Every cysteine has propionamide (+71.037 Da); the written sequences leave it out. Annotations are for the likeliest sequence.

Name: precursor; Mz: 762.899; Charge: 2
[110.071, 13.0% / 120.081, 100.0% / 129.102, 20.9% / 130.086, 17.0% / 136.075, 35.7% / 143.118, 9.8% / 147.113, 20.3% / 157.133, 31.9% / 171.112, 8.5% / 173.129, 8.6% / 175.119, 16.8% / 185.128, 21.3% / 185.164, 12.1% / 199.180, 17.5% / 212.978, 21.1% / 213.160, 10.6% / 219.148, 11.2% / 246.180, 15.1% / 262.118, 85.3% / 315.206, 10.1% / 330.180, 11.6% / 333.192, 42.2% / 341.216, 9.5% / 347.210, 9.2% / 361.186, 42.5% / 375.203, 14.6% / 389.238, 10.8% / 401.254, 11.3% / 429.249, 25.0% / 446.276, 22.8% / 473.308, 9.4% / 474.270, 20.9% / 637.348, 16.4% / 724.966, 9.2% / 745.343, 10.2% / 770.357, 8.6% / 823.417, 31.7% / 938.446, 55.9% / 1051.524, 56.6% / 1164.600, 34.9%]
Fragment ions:
  147.113 y1
  246.180 y2
  389.238 y3
  637.348 y5
  823.417 y7
  938.446 y8
  1051.524 y9
  1164.600 y10
  262.118 b3
  361.186 b4
  474.270 b5
  129.102 y1-H2O
  130.086 y1-NH3
  333.192 a4
  446.276 a5
  185.164 int VL-CO
  213.160 int VL
  473.308 int FVLL
  120.081 F immonium
ID: GGFVLLDGETFE(me)VK 90%
Modifications: methylation on E12
Share of listed intensity explained: 67%
Backbone bonds with an ion: 9 of 13
Protein: Methanethiol oxidase (SELENBP1, Q2KJ32)
Location: 161-174
Species: Bos taurus
Observed mass: 1523.783 Da

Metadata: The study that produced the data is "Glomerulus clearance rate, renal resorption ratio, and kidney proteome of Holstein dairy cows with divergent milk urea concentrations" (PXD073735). This sample is of Bos taurus origin. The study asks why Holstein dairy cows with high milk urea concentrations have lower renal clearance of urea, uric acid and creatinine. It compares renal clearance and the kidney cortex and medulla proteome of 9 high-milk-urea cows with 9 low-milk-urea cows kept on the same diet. Protease used: trypsin. Instrument: Q Exactive HF.